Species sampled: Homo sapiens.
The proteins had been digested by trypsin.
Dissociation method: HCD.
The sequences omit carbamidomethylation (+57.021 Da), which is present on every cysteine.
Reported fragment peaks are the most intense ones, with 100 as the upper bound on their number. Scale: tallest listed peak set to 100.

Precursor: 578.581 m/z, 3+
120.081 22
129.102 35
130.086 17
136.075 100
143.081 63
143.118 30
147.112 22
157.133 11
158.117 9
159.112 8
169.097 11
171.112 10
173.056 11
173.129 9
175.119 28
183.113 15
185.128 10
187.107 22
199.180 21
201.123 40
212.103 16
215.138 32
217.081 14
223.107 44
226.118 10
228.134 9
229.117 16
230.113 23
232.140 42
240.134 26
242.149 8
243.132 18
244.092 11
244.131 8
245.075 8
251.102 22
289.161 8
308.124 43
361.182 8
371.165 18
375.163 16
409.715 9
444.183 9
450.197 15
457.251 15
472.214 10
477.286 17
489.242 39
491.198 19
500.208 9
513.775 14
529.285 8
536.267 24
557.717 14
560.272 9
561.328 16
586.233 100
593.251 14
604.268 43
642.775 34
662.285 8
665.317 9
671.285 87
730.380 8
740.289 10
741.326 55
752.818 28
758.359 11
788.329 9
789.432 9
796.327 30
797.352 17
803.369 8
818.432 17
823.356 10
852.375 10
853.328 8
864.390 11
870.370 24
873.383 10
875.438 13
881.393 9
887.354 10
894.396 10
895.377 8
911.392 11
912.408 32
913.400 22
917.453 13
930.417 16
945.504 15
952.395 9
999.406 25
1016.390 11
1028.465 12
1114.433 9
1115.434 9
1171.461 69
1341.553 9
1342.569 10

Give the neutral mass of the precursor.
In daltons, 1732.721, from (m/z − 1.00728) × 3.

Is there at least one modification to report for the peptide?
Yes, the peptide carries carbamylation on the N-terminus.

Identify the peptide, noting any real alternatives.
- [+43.0058]-VSYGIGDEEHDQEGR	confident

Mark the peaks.
586.233 → y10 2+
136.075 → Imm-Y
671.285 → y12 2+
1171.461 → y10
143.081 → b1
741.326 → y6
223.107 → int(SY-CO)
604.268 → y5
308.124 → int(SYG)
232.140 → y2
489.242 → y4
642.775 → y11 2+
143.118 → int(GI-CO)
796.327 → y14 2+
175.119 → y1
752.818 → y13 2+
999.406 → y8
870.370 → y7
230.113 → b2
251.102 → int(SY)
491.198 → y8-H2O 2+
371.165 → y6 2+
375.163 → b3-H2O
212.103 → b2-H2O
450.197 → b4
557.717 → y9 2+
217.081 → int(DE-CO)
244.092 → int(DQ)
173.056 → int(GD)
472.214 → y4-NH3
171.112 → int(GI)
1115.434 → y9 isotope
1114.433 → y9
500.208 → y8 2+
228.134 → int(GIG)
1341.553 → y12
245.075 → int(DE)
662.285 → y12-H2O 2+
361.182 → y3

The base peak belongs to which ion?
m/z 586.233 corresponds to y10 2+, i.e. the last 10 residues (GDEEHDQEGR), charge 2+.

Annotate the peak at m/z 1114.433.
The ion y9 gives the peak at m/z 1114.433; it corresponds to the last 9 residues (DEEHDQEGR), charge 1+.

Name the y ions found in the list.
y1, y2, y3, y4, y5, y6, y7, y8, y9, y10, y11, y12, y13 and y14.

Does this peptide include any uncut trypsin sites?
There are none.